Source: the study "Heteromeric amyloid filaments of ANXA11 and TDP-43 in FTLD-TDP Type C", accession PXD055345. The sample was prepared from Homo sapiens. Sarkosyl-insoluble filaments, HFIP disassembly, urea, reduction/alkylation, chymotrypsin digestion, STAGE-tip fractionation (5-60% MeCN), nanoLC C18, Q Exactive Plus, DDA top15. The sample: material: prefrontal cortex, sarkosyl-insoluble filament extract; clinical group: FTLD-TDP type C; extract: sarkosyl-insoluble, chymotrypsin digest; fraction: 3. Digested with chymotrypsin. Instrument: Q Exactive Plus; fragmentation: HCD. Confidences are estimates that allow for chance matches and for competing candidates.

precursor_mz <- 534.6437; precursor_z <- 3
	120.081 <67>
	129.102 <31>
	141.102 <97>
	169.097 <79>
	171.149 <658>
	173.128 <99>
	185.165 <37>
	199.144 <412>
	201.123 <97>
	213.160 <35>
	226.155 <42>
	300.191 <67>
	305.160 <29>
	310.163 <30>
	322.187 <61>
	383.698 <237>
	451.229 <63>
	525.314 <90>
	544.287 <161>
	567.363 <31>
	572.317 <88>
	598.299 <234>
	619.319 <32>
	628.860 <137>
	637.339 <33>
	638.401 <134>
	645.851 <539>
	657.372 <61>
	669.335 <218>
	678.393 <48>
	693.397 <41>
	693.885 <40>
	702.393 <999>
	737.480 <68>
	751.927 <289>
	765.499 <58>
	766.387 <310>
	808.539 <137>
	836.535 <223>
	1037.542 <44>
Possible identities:
1) VVLPRSLAPAFERF (prob. 99%)
Elemental formula: C76H120N20O18
Theoretical neutral mass: 1600.9089 Da
Share of listed intensity explained: 84%
Protein's organism: Homo sapiens
Measured neutral mass: 1600.909 Da
Order not shown by the fragments: P4-R5, S6-L7, R13-F14
Fragment matches:
	120.081 <67> F immonium
	129.102 <31> none
	141.102 <97> AP-CO internal
	169.097 <79> AP internal
	171.149 <658> a2
	173.128 <99> SL-CO internal
	185.165 <37> VL-CO internal
	199.144 <412> b2
	201.123 <97> SL internal
	213.160 <35> VL internal
	226.155 <42> none
	300.191 <67> none
	305.160 <29> y2-NH3
	310.163 <30> none
	322.187 <61> y2
	383.698 <237> y6++
	451.229 <63> y3
	525.314 <90> PRSLA internal
	544.287 <161> none
	567.363 <31> none
	572.317 <88> none
	598.299 <234> y4
	619.319 <32> none
	628.860 <137> none
	637.339 <33> y11-NH3++
	638.401 <134> none
	645.851 <539> y11++
	657.372 <61> none
	669.335 <218> y5
	678.393 <48> none
	693.397 <41> none
	693.885 <40> y12-NH3++
	702.393 <999> y12++
	737.480 <68> none
	751.927 <289> y13++
	765.499 <58> b7
	766.387 <310> y6
	808.539 <137> a8
	836.535 <223> b8
	1037.542 <44> y9